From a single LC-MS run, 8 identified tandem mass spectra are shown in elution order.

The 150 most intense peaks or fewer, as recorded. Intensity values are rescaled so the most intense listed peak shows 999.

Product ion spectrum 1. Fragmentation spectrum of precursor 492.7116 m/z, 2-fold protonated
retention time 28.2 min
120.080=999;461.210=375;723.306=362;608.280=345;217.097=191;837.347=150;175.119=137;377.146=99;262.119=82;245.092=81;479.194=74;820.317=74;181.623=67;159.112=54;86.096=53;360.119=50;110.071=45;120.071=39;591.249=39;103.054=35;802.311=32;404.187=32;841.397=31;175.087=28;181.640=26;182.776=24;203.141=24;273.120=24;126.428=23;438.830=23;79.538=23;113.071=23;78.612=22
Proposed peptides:
  FNDFGNDR 99%
Modified residues: none
Monoisotopic mass: 983.4097 Da
Share of listed intensity explained: 77%
Measured neutral mass: 983.409 Da
Interpreted peaks: immonium F (120.080); y1 (175.119); b2-NH3 (245.092); b2 (262.119); y2-NH3 (273.120); b3-NH3 (360.119); b3 (377.146); y3 (404.187); y4 (461.210); y5-NH3 (591.249); y5 (608.280); y6 (723.306); y7-NH3 (820.317); y7 (837.347)

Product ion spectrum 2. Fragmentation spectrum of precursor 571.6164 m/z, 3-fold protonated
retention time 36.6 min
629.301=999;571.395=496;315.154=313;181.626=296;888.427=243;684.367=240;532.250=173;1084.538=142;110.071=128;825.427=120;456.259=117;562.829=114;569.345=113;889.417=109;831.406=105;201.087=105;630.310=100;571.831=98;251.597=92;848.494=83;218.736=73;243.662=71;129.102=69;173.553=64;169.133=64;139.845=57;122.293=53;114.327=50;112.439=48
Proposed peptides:
  RAEVIDM[+15.9949]GPVPGNEGR 90%
Modified residues: oxidation on M7
Monoisotopic mass: 1711.8312 Da
Share of listed intensity explained: 58%
Measured neutral mass: 1711.827 Da
Interpreted peaks: AE internal (201.087); y6++ (315.154); b4 (456.259); y5 (532.250); b5 (569.345); y6 (629.301); y6 iso1 (630.310); b6 (684.367); y8 (825.427); b7 (831.406); b8 (888.427); b10 (1084.538)

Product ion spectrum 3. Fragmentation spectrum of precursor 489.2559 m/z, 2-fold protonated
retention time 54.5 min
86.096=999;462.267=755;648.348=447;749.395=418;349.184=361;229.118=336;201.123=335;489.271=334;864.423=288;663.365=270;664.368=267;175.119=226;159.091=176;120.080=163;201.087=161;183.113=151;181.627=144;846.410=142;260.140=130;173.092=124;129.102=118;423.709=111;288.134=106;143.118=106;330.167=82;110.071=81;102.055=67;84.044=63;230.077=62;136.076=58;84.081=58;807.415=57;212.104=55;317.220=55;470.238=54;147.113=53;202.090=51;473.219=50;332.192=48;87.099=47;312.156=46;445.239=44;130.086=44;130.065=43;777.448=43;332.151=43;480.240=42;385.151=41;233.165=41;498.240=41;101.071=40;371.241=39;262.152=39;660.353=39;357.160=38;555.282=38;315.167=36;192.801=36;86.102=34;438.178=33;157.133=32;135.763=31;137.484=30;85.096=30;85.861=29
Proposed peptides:
  LDTWLSSR 99%
Modified residues: none
Monoisotopic mass: 976.4978 Da
Share of listed intensity explained: 60%
Measured neutral mass: 976.497 Da
Interpreted peaks: immonium L/I (86.096); immonium L/I iso1 (87.099); immonium W (159.091); y1 (175.119); a2 (201.123); b2 (229.118); TW-CO internal (260.140); y2 (262.152); TW internal (288.134); b3-H2O (312.156); b3 (330.167); y3 (349.184); y7-H2O++ (423.709); y4-NH3 (445.239); y4 (462.267); b4-H2O (498.240); y5 (648.348); y6 (749.395); y7-H2O (846.410); y7 (864.423)

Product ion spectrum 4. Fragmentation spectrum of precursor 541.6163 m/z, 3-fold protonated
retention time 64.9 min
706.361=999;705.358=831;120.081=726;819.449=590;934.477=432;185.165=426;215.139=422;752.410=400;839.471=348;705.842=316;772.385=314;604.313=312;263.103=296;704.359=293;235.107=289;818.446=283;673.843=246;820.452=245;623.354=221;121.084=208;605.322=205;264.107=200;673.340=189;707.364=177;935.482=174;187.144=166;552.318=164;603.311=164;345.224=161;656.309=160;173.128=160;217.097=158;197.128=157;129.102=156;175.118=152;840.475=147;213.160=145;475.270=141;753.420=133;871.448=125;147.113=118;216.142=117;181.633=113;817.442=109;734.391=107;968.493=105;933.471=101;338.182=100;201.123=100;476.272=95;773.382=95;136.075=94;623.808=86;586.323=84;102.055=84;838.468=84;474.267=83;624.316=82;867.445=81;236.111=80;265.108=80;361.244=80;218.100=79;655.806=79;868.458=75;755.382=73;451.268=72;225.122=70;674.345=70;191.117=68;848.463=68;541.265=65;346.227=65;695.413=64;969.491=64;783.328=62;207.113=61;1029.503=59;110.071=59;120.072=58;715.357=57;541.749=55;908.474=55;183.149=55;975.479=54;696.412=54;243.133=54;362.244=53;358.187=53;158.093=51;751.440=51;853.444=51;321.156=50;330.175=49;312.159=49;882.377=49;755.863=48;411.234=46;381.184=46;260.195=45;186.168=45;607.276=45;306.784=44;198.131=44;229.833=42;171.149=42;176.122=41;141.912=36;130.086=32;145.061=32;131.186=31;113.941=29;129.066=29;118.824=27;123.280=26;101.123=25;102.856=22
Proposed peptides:
  KGVDSVEGVEATLYR 90%
Modified residues: none
Monoisotopic mass: 1621.8312 Da
Share of listed intensity explained: 16%
Measured neutral mass: 1621.827 Da
Interpreted peaks: immonium E (102.055); immonium Y (136.075); y1-NH3 (158.093); y1 (175.118); y1 iso1 (176.122); y2-NH3 (321.156); y2 (338.182); b7++ (358.187); y3 (451.268); y4 (552.318); b6 (586.323); y11-H2O++ (603.311); y5 (623.354); b7 (715.357); y6-H2O (734.391); y6 (752.410); y6 iso1 (753.420); b8 (772.385); b8 iso1 (773.382); b9-H2O (853.444); b9 (871.448); y8 (908.474)

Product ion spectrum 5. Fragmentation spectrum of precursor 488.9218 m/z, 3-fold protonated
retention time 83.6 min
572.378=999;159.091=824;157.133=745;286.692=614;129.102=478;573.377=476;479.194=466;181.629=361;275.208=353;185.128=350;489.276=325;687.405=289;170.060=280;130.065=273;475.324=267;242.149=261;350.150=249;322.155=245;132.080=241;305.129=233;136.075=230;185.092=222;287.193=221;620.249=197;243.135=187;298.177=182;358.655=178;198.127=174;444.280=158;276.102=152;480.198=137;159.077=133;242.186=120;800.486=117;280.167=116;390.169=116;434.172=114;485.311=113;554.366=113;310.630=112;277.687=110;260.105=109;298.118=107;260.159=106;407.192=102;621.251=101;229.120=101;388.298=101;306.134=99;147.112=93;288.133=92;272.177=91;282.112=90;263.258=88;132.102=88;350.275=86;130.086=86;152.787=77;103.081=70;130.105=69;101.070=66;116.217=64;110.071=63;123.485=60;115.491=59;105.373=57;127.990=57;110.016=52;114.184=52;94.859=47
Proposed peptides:
  WYEWLDPSIKK 99%
Modified residues: none
Monoisotopic mass: 1463.7449 Da
Share of listed intensity explained: 52%
Measured neutral mass: 1463.744 Da
Interpreted peaks: y1-H2O (129.102); y1-NH3 (130.086); y1-H2O iso1 (130.105); immonium Y (136.075); y1 (147.112); immonium W (159.091); PS internal (185.092); LD internal (229.120); IK internal (242.186); y2 (275.208); y5-H2O++ (277.687); PSI-H2O internal (280.167); y5++ (286.692); y5++ iso1 (287.193); PSI internal (298.177); a2 (322.155); b2 (350.150); y4 (475.324); b3 (479.194); b3 iso1 (480.198); y5-H2O (554.366); y5 (572.378); y5 iso1 (573.377); y6 (687.405); y7 (800.486)

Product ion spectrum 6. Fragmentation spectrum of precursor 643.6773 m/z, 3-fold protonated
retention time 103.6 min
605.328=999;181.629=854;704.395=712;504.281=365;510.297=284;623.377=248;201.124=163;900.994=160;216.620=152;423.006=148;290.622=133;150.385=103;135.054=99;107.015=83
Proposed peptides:
  VPEALIGESTDIVTSELR 90%
Modified residues: none
Monoisotopic mass: 1928.0102 Da
Share of listed intensity explained: 62%
Protein match: Solanesyl diphosphate synthase 3, chloroplastic/mitochondrial (SPS3, Q5HZ00)
Position in protein: 143-160
Measured neutral mass: 1928.010 Da
Interpreted peaks: VT internal (201.124); y4 (504.281); b5 (510.297); y5 (605.328); b6 (623.377); y6 (704.395)

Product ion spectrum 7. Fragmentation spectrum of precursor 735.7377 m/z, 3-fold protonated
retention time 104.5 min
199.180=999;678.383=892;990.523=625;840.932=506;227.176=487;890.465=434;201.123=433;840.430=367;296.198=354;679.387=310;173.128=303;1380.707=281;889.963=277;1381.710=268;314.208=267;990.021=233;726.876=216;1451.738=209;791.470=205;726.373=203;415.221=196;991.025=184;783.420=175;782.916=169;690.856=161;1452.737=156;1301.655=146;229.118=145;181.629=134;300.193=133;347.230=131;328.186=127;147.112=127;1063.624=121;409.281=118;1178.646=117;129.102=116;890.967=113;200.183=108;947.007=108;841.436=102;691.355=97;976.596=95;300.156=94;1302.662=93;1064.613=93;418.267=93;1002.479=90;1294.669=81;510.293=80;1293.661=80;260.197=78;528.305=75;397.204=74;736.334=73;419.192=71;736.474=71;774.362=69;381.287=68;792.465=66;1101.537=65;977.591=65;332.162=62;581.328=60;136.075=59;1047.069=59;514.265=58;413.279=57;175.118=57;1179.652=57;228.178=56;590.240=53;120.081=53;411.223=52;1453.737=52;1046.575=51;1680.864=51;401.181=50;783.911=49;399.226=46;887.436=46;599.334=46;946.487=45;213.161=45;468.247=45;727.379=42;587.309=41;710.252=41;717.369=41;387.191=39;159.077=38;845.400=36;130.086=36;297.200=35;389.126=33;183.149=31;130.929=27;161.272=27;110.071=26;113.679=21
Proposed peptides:
  LLSLVDLASDDSGKIPYASIK 99%
Modified residues: none
Monoisotopic mass: 2204.1940 Da
Share of listed intensity explained: 76%
Measured neutral mass: 2204.191 Da
Interpreted peaks: y1-H2O (129.102); y1-NH3 (130.086); immonium Y (136.075); y1 (147.112); AS internal (159.077); a2 (199.180); a2 iso1 (200.183); y4-NH3++ (201.123); LV internal (213.161); b2 (227.176); b2 iso1 (228.178); DL internal (229.118); y2 (260.197); b3-H2O (296.198); b3-H2O iso1 (297.200); DLA internal (300.156); SLV internal (300.193); b3 (314.208); LVD internal (328.186); PYA internal (332.162); y3 (347.230); VDLA internal (399.226); b4-H2O (409.281); LSLV internal (413.279); SLVD internal (415.221); y4 (418.267); PYAS internal (419.192); y5 (581.328); y6 (678.383); y6 iso1 (679.387); y13++ (690.856); y13++ iso1 (691.355); y14-H2O++ (717.369); y14++ (726.373); y14++ iso1 (726.876); y14++ iso2 (727.379); y15++ (782.916); y15++ iso1 (783.420); y7 (791.470); y16++ (840.430); y16++ iso1 (840.932); y16++ iso2 (841.436); y17++ (889.963); y17++ iso1 (890.465); y17++ iso2 (890.967); y9 (976.596); y9 iso1 (977.591); y19++ (990.021); y20++ (1046.575); y20++ iso1 (1047.069); y10 (1063.624); y11 (1178.646); y11 iso1 (1179.652); y12 (1293.661); y12 iso1 (1294.669); y13 (1380.707); y13 iso1 (1381.710); y14 (1451.738); y14 iso1 (1452.737); y14 iso2 (1453.737)

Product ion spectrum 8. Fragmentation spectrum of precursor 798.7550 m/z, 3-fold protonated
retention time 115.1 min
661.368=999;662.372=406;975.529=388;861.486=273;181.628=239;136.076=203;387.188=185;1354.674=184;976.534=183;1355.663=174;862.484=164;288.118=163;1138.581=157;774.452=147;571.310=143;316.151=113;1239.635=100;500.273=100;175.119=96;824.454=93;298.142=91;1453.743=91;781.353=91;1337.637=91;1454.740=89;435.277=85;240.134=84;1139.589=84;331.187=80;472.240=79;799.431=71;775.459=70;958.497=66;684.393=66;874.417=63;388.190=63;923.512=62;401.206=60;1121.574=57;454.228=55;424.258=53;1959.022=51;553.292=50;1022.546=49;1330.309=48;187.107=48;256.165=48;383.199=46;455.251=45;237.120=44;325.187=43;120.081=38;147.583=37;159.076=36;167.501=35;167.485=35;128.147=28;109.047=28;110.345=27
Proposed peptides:
  VSEAIALGTVVDTYNSLPEFLR 99%
Modified residues: none
Monoisotopic mass: 2393.2478 Da
Share of listed intensity explained: 79%
Measured neutral mass: 2393.243 Da
Interpreted peaks: immonium F (120.081); immonium Y (136.076); GT internal (159.076); y1 (175.119); b2 (187.107); AIA internal (256.165); SEA internal (288.118); b3-H2O (298.142); b3 (316.151); y5++ (331.187); b4 (387.188); b4 iso1 (388.190); SEAI internal (401.206); y3 (435.277); b5 (500.273); b6-H2O (553.292); b6 (571.310); y5 (661.368); y5 iso1 (662.372); b7 (684.393); y6 (774.452); y6 iso1 (775.459); b9-H2O (824.454); y7 (861.486); y7 iso1 (862.484); b10-H2O (923.512); y8-NH3 (958.497); y8 (975.529); y8 iso1 (976.534); y9-NH3 (1121.574); y9 (1138.581); y9 iso1 (1139.589); y10 (1239.635); y11-NH3 (1337.637); y11 (1354.674); y12 (1453.743); y12 iso1 (1454.740)

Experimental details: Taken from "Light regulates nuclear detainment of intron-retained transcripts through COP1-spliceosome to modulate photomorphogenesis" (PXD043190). Sample origin: Arabidopsis thaliana. Sample details: genotype: DCS3 overexpression (HA tag); treatment: immunoprecipitation bait DCS3 (HA tag). Proteins were subjected to digestion with trypsin. Acquired on Orbitrap Fusion with HCD.